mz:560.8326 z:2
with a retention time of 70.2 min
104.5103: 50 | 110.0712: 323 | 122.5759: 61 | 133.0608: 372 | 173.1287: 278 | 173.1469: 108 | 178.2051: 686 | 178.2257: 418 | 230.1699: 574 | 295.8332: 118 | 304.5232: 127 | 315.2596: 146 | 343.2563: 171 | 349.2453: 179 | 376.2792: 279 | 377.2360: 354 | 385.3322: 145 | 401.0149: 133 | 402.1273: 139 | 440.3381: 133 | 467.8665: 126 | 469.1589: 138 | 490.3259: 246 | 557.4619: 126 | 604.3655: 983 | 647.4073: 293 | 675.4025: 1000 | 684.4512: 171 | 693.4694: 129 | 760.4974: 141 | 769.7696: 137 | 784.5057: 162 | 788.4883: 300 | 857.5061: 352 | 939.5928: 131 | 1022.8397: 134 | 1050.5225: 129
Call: [TMT6plex]-FLNALSLN (confidence 99%)
Chemical formula: C49[13C]4H86N11[15N]O14
Calculated mass: 1119.6491 Da
Share of listed intensity explained: 49%
Bonds covered: 6 of 7
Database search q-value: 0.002
Protein's organism: Mus musculus
Residues whose order the peaks leave open: S6-L7
Assigned peaks: 133.0608 [y1]; 377.2360 [b1]; 490.3259 [b2]; 604.3655 [b3]; 675.4025 [b4]; 788.4883 [b5]; 857.5061 [b6-H2O]; 349.2453 [a1]; 647.4073 [a4]; 230.1699 [intact tag]

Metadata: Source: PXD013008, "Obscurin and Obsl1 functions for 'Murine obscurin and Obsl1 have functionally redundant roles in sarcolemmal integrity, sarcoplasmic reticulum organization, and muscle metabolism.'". The material is from Mus musculus. The study asks what unique and redundant roles obscurin and its homolog Obsl1 play in skeletal muscle, using obscurin knockout, muscle-specific Obsl1 knockout and double knockout mice. Tibialis anterior and soleus muscle proteomes were compared between control and knockout genotypes using isobaric labelling with all genotypes multiplexed in one set per muscle. The protease here was trypsin. Recorded with HCD fragmentation (instrument: LTQ Orbitrap Elite).